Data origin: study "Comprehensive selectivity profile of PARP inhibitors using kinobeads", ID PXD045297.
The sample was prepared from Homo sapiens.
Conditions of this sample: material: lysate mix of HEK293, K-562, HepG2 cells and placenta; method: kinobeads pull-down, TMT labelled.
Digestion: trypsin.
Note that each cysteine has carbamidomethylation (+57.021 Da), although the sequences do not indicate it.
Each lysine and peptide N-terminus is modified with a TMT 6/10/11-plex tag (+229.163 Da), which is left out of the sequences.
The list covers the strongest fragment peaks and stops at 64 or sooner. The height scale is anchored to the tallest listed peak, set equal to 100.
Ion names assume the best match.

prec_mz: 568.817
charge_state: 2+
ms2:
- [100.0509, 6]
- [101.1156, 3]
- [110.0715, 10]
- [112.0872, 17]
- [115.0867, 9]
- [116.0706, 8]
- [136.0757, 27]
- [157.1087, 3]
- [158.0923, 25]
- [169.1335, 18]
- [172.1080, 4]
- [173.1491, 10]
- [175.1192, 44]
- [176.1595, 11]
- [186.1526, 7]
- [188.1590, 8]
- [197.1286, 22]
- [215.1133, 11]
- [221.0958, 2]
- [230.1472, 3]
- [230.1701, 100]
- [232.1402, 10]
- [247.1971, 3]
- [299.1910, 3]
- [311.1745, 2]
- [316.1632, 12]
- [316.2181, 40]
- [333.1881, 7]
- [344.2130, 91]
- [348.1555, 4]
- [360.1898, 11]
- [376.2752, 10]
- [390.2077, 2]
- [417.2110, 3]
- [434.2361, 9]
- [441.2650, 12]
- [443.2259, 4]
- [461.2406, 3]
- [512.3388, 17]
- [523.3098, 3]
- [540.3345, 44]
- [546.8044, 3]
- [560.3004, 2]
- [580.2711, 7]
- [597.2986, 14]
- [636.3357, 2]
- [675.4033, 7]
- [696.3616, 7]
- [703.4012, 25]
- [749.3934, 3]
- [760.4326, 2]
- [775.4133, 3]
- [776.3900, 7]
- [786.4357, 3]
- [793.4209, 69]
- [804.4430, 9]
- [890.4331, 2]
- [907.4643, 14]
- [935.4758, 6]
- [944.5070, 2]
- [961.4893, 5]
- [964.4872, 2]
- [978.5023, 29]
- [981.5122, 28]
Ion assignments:
  175.1192 y1
  232.1402 y2
  333.1881 y3
  434.2361 y4
  597.2986 y5
  696.3616 y6
  793.4209 y7
  344.2130 b1
  441.2650 b2
  540.3345 b3
  703.4012 b4
  804.4430 b5
  157.1087 y1-H2O
  158.0923 y1-NH3
  215.1133 y2-NH3
  316.1632 y3-NH3
  417.2110 y4-NH3
  580.2711 y5-NH3
  775.4133 y7-H2O
  776.3900 y7-NH3
  523.3098 b3-NH3
  786.4357 b5-H2O
  944.5070 b7-H2O
  316.2181 a1
  512.3388 a3
  675.4033 a4
  560.3004 precursor-NH3²⁺
  169.1335 int(PV-CO)
  197.1286 int(PV)
  360.1898 int(PVY)
  461.2406 int(PVYT)
  112.0872 immonium R-NH3
  136.0757 immonium Y
  230.1701 cleaved tag
Candidate sequences:
1. NPVYTTGR: 99%
Matched intensity: 77%
Cleavages seen: 7 of 7
Protein's organism: Homo sapiens
Precursor neutral mass: 1135.619 Da